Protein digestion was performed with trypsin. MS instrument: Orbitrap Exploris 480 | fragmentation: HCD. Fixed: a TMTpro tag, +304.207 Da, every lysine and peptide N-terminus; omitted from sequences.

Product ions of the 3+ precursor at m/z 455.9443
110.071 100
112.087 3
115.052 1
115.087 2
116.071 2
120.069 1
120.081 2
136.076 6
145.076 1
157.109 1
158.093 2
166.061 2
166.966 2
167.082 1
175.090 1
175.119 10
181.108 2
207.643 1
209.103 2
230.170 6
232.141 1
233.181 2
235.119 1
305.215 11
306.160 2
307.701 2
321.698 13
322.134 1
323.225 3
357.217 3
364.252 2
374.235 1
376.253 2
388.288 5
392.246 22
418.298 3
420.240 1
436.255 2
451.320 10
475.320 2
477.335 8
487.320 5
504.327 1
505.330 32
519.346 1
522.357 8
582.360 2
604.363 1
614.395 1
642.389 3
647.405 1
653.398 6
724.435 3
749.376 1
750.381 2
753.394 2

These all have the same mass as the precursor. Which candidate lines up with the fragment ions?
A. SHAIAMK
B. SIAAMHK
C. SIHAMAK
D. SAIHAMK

C: SIHAMAK. Matched b and y fragment ions: 5 for A, 4 for B, 9 for C and 5 for D.

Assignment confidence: very high, 99%
Peak identities:
- immonium H, 110.071
- internal HA-CO, 181.108
- internal HA, 209.103
- intact tag, 305.215
- b3++, 321.698
- b4++, 357.217
- a1, 364.252
- b1, 392.246
- y1, 451.320
- a2, 477.335
- b2-H2O, 487.320
- b2, 505.330
- y2, 522.357
- a3, 614.395
- b3, 642.389
- y3, 653.398
- y4, 724.435